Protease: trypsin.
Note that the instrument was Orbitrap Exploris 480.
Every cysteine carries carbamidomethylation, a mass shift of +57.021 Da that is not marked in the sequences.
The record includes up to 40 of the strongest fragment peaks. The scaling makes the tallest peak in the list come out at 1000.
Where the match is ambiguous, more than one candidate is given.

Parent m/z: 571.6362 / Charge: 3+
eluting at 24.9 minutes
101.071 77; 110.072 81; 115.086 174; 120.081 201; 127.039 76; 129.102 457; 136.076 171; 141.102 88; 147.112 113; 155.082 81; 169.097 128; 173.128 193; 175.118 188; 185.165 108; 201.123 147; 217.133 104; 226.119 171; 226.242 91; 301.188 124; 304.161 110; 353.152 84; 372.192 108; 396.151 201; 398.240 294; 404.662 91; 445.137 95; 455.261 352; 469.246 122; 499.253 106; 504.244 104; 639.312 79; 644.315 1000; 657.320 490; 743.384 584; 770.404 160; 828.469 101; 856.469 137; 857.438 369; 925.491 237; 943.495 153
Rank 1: GRPFADVLSLSDGPPGK, confident, 99%
Formula: C76H121N21O24; Monoisotopic mass: 1711.8893 Da; Precursor mass error: -1.5 ppm; Bonds covered: 9 of 16; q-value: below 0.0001
Assigned peaks: 644.315 = b6 | 743.384 = b7 | 657.320 = y7 | 129.102 = y1-H2O | 857.438 = y9 | 455.261 = y5 | 398.240 = y4 | 925.491 = b9-H2O | 120.081 = immonium F | 173.128 = int. LS-CO | 770.404 = y8 | 943.495 = b9 | 201.123 = int. LS | 856.469 = b8 | 301.188 = y3 | 147.112 = y1 | 372.192 = b7(2+) | 828.469 = a8 | 155.082 = int. GP | 639.312 = y7-H2O